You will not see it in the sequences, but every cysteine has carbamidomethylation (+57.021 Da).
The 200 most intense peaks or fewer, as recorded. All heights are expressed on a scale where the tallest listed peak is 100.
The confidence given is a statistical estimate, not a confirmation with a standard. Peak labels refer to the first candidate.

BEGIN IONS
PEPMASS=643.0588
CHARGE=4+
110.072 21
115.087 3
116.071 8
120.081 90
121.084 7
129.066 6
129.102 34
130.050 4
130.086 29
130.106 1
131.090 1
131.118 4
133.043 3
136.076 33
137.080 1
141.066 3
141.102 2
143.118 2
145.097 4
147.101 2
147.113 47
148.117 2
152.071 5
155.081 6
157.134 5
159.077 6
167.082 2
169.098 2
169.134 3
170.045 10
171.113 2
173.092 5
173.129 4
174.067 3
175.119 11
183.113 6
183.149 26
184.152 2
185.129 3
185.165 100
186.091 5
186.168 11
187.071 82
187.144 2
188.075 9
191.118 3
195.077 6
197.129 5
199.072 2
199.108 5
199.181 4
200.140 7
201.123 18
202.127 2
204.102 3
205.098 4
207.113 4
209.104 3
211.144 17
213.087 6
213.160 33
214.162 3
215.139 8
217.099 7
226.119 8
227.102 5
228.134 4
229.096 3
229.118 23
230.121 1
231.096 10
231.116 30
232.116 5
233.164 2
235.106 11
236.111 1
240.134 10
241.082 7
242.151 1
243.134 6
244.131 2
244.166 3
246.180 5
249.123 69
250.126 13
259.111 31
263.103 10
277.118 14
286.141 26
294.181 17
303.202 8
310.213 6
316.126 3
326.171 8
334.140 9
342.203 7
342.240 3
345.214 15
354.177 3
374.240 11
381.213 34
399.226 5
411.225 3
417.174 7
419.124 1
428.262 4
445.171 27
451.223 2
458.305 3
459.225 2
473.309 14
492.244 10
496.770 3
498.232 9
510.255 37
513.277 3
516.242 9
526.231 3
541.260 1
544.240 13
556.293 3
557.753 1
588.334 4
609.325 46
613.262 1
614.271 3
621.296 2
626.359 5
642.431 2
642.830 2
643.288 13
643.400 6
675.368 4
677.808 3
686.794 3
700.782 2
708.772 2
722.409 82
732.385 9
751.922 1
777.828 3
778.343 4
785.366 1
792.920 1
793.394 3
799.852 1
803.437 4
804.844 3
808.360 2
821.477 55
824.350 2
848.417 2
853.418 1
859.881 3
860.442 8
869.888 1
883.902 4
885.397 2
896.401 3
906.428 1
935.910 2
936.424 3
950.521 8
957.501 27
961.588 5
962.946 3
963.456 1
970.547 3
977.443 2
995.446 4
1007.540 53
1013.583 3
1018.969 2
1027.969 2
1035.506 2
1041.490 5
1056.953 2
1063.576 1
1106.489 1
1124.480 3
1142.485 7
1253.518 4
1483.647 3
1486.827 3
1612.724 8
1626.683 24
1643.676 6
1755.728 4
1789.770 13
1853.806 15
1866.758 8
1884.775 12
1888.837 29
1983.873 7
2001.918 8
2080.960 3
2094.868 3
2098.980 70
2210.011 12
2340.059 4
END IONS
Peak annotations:
mz,ion
147.113,y1+
246.180,y2+
303.202,y3+
374.240,y4+
473.309,y5+
588.334,y6+
675.368,y7+
732.385,y8+
803.437,y9+
860.442,y10+
957.501,y11+
1124.480,y12+
824.350,y16++
859.881,y17++
1789.770,y18+
1888.837,y19+
2001.918,y20+
2098.980,y21+
213.160,b2+
342.203,b3+
1612.724,b14+
129.102,y1-H2O+
130.086,y1-NH3+
1106.489,y12-H2O+
935.910,y19-H2O++
936.424,y19-NH3++
2080.960,y21-H2O+
1041.490,y21-NH3++
2210.011,y22-H2O+
2340.059,y23-NH3+
185.165,a2+
226.119,int PGA
228.134,int VAG
242.151,int VAA
286.141,int DVA
310.213,int PIV
133.043,C(cam) immonium
136.076,Y immonium
130.106,y1-H2O+ 13C
131.090,y1-NH3+ 13C
137.080,Y immonium 13C
148.117,y1+ 13C
186.168,a2+ 13C
214.162,b2+ 13C
Peptide candidates:
- LVEEPIVAAYCVTEPGAGSDVAGVK plus a calcium ion in place of two protons (+37.947 Da), site not determined - fairly confident
Neutral mass: 2568.206 Da

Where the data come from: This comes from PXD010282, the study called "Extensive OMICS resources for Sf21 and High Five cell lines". The study covers Spodoptera frugiperda and Trichoplusia ni. Recorded for this sample: strain: Sf21; material: cells; extract: tryptic peptides, high pH reversed-phase prefractionated; method: MaxQuant Andromeda peak list, HCD FTMS. The proteins had been digested by trypsin. Charge deconvolution was applied to those fragments whose charge was readable.